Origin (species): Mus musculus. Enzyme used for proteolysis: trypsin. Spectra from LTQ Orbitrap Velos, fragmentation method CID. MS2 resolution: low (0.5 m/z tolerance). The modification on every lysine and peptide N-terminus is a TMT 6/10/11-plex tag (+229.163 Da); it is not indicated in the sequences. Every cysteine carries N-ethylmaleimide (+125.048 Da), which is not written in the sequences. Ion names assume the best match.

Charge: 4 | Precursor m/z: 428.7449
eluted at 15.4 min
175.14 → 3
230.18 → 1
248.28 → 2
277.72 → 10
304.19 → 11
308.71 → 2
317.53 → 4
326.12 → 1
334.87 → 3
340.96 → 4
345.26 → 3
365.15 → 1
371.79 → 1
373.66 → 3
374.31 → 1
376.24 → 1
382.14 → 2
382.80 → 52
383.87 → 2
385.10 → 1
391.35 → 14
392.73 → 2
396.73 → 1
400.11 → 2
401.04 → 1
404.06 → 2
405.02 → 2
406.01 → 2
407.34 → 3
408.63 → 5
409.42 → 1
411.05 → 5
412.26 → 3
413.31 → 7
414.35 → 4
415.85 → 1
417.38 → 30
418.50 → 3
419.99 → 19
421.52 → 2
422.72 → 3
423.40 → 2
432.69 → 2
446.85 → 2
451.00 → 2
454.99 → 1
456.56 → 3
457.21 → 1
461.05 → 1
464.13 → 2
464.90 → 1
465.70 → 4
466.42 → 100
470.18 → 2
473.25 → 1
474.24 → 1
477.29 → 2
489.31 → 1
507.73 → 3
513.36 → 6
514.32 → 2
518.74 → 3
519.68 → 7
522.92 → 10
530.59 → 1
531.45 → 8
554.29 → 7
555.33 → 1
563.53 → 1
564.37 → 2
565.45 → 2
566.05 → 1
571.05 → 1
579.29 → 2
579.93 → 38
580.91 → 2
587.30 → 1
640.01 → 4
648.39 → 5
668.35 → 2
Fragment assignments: 466.42 (b5^2), 579.93 (b7^2), 417.38 (y3), 391.35 (y6^2), 304.19 (y2), 277.72 (y4^2), 522.92 (b6^2), 554.29 (y4), 175.14 (y1), 418.50 (y3+i), 334.87 (y5^2), 345.26 (b1), 668.35 (y5), 555.33 (y4+i)
Peptide: DGGKDLNHIER
Estimated probability: 99%
Close rivals: -
Mods: only the fixed ones; Formula: C67[13C]8H124N20[15N]2O23; Calculated mass: 1710.9419 Da; Precursor mass error: +5.0 ppm; Bond coverage: 7 of 10; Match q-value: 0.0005; Protein match: Inter-alpha-trypsin inhibitor heavy chain H5 (Itih5, Q8BJD1); Organism: Mus musculus; Observed mass: 1710.950 Da; Residues whose order the peaks leave open: G2-D5